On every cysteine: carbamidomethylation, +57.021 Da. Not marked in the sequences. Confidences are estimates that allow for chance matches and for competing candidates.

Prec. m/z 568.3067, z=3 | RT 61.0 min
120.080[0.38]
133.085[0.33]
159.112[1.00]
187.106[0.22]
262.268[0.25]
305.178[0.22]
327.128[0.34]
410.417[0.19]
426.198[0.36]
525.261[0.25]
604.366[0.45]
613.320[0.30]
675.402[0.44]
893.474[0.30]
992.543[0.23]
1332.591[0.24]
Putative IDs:
1) SVPNDVVVSMASLVTGK (high, 90%)
Calculated mass: 1701.8971 Da
Error: +0.7 ppm
Matched intensity: 65%
Bonds covered: 6 of 16
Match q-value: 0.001
Species: Caenorhabditis elegans
Identified fragments: 159.112 is a2; 187.106 is b2; 305.178 is y3; 327.128 is int. PND; 426.198 is int. VPND; 604.366 is y6; 675.402 is y7; 893.474 is y9; 992.543 is y10

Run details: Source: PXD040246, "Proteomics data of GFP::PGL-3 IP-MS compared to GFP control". Sample: Caenorhabditis elegans. The sample: material: embryos; treatment: heat stress (26 °C); extract: GFP-Trap immunoprecipitation. enzyme=trypsin. Spectra were acquired by HCD fragmentation; the instrument was Orbitrap Exploris 480.